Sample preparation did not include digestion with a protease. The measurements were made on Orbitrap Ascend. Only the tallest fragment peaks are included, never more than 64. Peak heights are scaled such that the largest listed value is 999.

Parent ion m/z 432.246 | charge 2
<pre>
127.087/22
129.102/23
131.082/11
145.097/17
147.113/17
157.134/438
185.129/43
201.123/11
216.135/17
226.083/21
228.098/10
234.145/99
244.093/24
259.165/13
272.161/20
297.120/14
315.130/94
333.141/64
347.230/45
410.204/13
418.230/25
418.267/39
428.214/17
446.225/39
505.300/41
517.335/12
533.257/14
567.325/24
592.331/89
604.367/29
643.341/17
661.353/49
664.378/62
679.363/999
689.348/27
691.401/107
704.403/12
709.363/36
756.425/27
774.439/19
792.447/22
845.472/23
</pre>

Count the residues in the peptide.
It has 9 residues.

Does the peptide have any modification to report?
None.

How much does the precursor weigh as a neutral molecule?
Evaluating 2 × (m/z − 1.00728) gives 862.477 Da.

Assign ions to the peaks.
y1 at 147.11, y2 at 234.15, y3 at 347.23, y4 at 418.27, y5 at 505.30, y6 at 592.33, y7 at 679.36, y8 at 792.45, b2 at 185.13, b3 at 272.16, b5 at 446.23, y1-H2O at 129.10, y2-H2O at 216.14, y4-NH3²⁺ at 201.12, y7-H2O at 661.35, y8-H2O at 774.44, b5-H2O at 428.21, a2 at 157.13, a5 at 418.23, SSSA internal at 333.14

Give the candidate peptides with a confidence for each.
AISSSAISK [confident, 99%]

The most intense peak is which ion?
m/z 679.363 is assigned as y7, that is, the last 7 residues (SSSAISK), charge 1+.

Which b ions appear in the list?
b2, b3 and b5.